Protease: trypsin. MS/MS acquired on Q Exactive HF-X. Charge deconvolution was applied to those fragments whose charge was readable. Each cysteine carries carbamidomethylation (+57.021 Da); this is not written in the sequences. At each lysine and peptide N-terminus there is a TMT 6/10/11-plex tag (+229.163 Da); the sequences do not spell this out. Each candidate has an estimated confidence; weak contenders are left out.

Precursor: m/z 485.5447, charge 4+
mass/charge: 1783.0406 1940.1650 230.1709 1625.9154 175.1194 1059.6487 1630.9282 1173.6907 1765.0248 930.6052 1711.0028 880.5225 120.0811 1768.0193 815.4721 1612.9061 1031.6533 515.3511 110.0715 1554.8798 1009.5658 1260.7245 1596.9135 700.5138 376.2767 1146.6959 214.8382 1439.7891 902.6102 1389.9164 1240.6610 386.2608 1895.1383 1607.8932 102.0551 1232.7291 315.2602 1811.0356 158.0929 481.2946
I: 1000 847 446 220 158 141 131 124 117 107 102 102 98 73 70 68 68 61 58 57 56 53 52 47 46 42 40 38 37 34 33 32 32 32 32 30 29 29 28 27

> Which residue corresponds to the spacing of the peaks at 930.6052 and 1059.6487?
The interval measures 129.0435 and matches glutamate (E), residue mass 129.0426.

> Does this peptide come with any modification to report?
Nope.

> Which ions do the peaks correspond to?
y1 +R (175.1194) | y5 (880.5225) | y6 +E (1009.5658) | y9 +KTE (1596.9135) | b2 +LK (700.5138) | b4 +TE (930.6052) | b5 +E (1059.6487) | b6 +N (1173.6907) | b7 +S (1260.7245) | y1-NH3 (158.0929) | y2-NH3 (515.3511) | a1 (315.2602) | a4 (902.6102) | a5 (1031.6533) | a7 (1232.7291) | p-NH3 4+ (481.2946) | immonium E (102.0551) | immonium F (120.0811) | whole tag (230.1709)

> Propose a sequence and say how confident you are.
LKTEENSFKR
Probability correct: 99%
Competing matches: nothing close